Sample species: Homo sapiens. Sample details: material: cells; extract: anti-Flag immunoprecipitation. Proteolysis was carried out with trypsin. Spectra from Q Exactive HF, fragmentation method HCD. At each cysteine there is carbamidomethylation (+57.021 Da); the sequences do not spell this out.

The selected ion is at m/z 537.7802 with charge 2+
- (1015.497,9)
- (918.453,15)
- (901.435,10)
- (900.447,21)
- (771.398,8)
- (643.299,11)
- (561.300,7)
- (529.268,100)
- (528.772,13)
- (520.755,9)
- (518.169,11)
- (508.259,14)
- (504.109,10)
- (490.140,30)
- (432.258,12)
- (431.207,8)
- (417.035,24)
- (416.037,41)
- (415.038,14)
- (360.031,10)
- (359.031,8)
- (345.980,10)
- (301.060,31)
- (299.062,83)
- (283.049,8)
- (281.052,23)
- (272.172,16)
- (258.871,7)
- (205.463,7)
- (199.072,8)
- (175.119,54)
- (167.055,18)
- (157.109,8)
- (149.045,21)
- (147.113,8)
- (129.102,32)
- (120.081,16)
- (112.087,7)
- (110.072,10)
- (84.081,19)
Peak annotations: 175.119 y1 +R, 432.258 y3 +KE, 561.300 y4 +E, 918.453 y7 +VEE, 643.299 b5, 771.398 b6 +K, 900.447 b7 +E, 157.109 y1-H2O, 901.435 y7-NH3, 528.772 p-H2O++, 529.268 p-NH3++, 84.081 Imm-K-NH3, 112.087 Imm-R-NH3
Suggested sequence: RVEEEKER, secure, 99%
Monoisotopic mass: 1073.5465 Da
Mass error: -0.6 ppm
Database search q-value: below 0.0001
From protein: A-kinase anchor protein 17A (AKAP17A, Q02040)
Protein's organism: Homo sapiens
Observed mass: 1073.546 Da